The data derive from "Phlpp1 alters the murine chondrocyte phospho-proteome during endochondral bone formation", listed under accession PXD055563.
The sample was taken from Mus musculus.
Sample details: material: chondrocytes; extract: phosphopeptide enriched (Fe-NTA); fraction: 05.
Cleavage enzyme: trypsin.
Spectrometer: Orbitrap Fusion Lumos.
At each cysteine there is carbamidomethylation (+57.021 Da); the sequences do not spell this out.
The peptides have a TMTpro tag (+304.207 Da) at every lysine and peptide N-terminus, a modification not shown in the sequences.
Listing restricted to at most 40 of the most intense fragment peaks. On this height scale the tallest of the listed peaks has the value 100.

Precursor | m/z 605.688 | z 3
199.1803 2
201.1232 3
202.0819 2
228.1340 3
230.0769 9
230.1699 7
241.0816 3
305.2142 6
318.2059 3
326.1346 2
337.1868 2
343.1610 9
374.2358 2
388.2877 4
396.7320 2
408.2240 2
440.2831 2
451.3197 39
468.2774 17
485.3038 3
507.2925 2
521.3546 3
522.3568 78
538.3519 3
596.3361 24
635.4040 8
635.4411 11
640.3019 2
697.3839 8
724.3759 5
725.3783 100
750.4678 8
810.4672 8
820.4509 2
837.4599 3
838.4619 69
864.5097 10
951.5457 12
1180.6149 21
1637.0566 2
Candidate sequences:
1) YQELINDIAK, very strong, 99%
Modified residues: only the fixed ones; Monoisotopic mass: 1814.0435 Da; Share of listed intensity explained: 87%; Bond coverage: 9 of 9; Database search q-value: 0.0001; From protein: Ras GTPase-activating-like protein IQGAP1 (Iqgap1, Q9JKF1); Protein positions: 1478-1487; Observed mass: 1814.042 Da; Order not fixed by the main ion series: none
Marked peaks:
199.1803 2 none
201.1232 3 none
202.0819 2 internal ND-CO
228.1340 3 internal IN
230.0769 9 internal ND
230.1699 7 none
241.0816 3 none
305.2142 6 intact tag
318.2059 3 none
326.1346 2 none
337.1868 2 none
343.1610 9 internal IND
374.2358 2 none
388.2877 4 none
396.7320 2 none
408.2240 2 none
440.2831 2 a1
451.3197 39 y1
468.2774 17 b1
485.3038 3 none
507.2925 2 none
521.3546 3 none
522.3568 78 y2
538.3519 3 none
596.3361 24 b2
635.4040 8 none
635.4411 11 y3
640.3019 2 none
697.3839 8 a3
724.3759 5 none
725.3783 100 b3
750.4678 8 y4
810.4672 8 a4
820.4509 2 b4-H2O
837.4599 3 none
838.4619 69 b4
864.5097 10 y5
951.5457 12 b5
1180.6149 21 b7
1637.0566 2 none